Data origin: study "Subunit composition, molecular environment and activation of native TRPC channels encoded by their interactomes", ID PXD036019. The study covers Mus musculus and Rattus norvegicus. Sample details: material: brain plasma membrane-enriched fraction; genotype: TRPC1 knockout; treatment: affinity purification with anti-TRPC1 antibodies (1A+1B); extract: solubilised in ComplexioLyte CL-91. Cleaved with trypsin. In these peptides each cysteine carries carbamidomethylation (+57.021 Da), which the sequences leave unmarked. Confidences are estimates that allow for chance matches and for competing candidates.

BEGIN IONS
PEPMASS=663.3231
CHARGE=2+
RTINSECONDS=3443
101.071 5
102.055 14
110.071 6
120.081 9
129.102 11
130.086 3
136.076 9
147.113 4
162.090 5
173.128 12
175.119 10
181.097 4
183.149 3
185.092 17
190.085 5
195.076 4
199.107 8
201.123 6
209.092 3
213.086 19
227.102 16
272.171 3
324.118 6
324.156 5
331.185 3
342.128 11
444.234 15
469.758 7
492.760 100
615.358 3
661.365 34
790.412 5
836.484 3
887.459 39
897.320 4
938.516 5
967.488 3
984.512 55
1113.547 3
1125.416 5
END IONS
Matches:
- DPEPPEPLT(+27.99)FR (strong, 85%)
Chemical formula: C60H88N14O20; Calculated mass: 1324.6299 Da; Explained intensity: 78%; Bonds covered: 6 of 10; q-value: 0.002; Measured neutral mass: 1324.632 Da
Marked peaks: 102.055 is imm. E, 120.081 is imm. F, 175.119 is y1, 185.092 is a2, 195.076 is b2-H2O, 199.107 is PE-CO internal, 209.092 is PE-H2O internal, 213.086 is b2, 227.102 is PE internal, 324.118 is b3-H2O, 324.156 is PEP internal, 331.185 is y5++, 342.128 is b3, 444.234 is y7++, 492.760 is y8++, 661.365 is y5, 790.412 is y6, 887.459 is y7, 967.488 is y8-NH3, 984.512 is y8, 1113.547 is y9